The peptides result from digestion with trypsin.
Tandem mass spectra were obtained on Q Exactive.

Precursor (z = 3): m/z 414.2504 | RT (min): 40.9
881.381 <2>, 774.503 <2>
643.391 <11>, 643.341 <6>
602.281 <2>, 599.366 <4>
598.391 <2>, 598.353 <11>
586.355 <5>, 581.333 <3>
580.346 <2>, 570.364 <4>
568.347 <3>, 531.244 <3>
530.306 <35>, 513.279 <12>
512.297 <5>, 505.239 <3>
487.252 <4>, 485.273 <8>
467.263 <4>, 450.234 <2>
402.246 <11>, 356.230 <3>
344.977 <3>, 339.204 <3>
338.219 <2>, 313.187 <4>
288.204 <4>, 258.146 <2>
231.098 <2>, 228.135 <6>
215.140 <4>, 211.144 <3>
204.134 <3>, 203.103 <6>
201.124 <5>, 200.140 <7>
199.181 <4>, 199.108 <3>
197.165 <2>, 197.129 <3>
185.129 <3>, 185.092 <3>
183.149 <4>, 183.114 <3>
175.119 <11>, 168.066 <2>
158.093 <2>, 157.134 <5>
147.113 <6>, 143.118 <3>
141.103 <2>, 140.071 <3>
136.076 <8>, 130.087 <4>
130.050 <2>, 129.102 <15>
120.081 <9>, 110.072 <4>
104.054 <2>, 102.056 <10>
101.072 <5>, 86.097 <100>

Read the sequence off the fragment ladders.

The precursor m/z of 414.2504 at charge 3+ translates to a neutral mass of 1239.729 Da.

y series, read from the C-terminus, beginning at water plus a proton (19.018):
y1 175.119: +156.101 = R
y2 288.204: +113.085 = L/I
y3 402.246: +114.042 = N
y4 530.306: +128.060 = Q
y5 643.391: +113.085 = L/I
The last y ion falls 597.35 short of MH+, which corresponds to an unresolved gap

b ladder, read from the N-terminal end, beginning with a proton (1.007):
b? 356.230: +355.223 = an unresolved gap
b? 485.273: +129.043 = E
b? 598.353: +113.080 = L/I

Combined: [gap 355.223]ELLQNLR. These steps give only the mass of each gap. I and L are not distinguished.

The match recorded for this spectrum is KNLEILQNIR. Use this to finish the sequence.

Gap 355.223 -> KNL (355.222)
Calculated mass 1239.730 Da; observed 1239.729 Da.

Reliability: almost certain
Ion assignments: 86.097 = L/I immonium, 530.306 = y4, 513.279 = y4-NH3, 643.391 = y5, 598.353 = b5, 175.119 = y1, 402.246 = y3, 102.056 = E immonium, 485.273 = b4, 200.140 = NL-CO internal, 228.135 = NL internal, 101.072 = Q immonium, 512.297 = y4-H2O, 570.364 = a5, 467.263 = b4-H2O, 288.204 = y2, 356.230 = b3, 581.333 = b5-NH3, 339.204 = b3-NH3, 158.093 = y1-NH3, 338.219 = b3-H2O, 580.346 = b5-H2O